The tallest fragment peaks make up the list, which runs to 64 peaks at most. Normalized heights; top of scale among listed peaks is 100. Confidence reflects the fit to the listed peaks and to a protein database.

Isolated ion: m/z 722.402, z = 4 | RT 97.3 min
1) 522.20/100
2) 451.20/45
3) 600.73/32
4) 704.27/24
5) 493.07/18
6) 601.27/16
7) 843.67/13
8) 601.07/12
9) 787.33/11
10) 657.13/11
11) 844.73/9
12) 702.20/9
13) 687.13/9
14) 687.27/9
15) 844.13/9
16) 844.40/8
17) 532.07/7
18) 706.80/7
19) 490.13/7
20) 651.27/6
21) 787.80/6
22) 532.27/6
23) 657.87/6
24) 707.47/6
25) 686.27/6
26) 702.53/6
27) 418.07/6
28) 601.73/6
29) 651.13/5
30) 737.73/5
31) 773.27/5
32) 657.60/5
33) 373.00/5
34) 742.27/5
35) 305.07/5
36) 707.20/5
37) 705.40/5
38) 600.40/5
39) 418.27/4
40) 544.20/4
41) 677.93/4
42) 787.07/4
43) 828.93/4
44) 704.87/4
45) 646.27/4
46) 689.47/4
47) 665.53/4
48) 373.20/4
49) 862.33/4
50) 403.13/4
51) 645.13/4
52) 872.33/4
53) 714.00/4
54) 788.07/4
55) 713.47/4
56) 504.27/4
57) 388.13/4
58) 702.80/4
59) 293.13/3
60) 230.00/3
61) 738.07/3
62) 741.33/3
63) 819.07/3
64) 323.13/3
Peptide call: [TMTpro]-INNVIDNLIVAPGTFEVQIEEVR (90%)
Modified residues: a TMTpro tag on the N-terminus
Elemental formula: C123[13C]7H213N31[15N]2O40
Protein match: Interleukin enhancer-binding factor 2 (ILF2, Q12905)
Protein's organism: Homo sapiens
Order not shown by the fragments: V4-L8, V10-A11, P12-E16, Q18-E20, E21-R23
Annotation: 403.13: y3 | 418.07: b1 | 504.27: a2 | 600.73: b8++ | 646.27: b3 | 702.20: y12++ | 773.27: y6 | 787.33: y14++ | 843.67: y15++ | 872.33: y7

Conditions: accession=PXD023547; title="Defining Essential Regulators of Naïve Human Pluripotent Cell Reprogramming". Taxonomy: Homo sapiens. Experimental condition: material: pluripotent stem cell chromatin; extract: anti-PCGF3+5 chromatin immunoprecipitation (RIME). Enzyme used for proteolysis: trypsin. Instrument = Orbitrap Fusion Lumos; fragmentation = CID. Fragment tolerance: 0.5 m/z.